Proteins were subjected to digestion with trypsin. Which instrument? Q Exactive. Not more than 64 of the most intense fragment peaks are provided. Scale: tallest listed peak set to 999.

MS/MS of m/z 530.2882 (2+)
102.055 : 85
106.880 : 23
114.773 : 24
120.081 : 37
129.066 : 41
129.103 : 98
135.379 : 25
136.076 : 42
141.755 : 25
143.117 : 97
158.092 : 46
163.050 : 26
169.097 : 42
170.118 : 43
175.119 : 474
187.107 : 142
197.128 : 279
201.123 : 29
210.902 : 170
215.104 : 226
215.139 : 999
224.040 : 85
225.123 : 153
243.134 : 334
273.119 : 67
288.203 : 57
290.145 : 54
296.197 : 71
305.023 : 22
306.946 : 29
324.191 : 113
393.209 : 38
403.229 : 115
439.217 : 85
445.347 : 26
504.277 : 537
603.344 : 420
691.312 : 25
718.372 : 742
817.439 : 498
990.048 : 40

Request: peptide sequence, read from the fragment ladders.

With a charge of 2+, the precursor at m/z 530.2882 amounts to 1058.562 Da as a neutral molecule.

Reading from the C-terminal end, the y series starts at water plus a proton (19.018):
y1 175.119: +156.101 = R
y2 290.145: +115.026 = D
y3 403.229: +113.084 = L/I
y4 504.277: +101.048 = T
y5 603.344: +99.067 = V
y6 718.372: +115.028 = D
y7 817.439: +99.067 = V
End of the y ladder to MH+: 242.13 = perhaps E + L/I, or K + N (order unknown)

Combined: (242.13 Da)VDVTLDR. These steps give only the mass of each gap. Read L as L or I.

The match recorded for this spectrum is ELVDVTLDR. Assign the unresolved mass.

242.13 Da is EL, whose residues add up to 242.127.
Its calculated mass is 1058.561 Da, and the precursor gives 1058.562.

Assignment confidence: 99%
Matched peaks:
175.119  y1
290.145  y2
403.229  y3
504.277  y4
603.344  y5
718.372  y6
817.439  y7
243.134  b2
158.092  y1-NH3
273.119  y2-NH3
225.123  b2-H2O
324.191  b3-H2O
439.217  b4-H2O
102.055  a1
215.139  a2
187.107  internal-VD-CO
201.123  internal-VT
215.104  internal-VD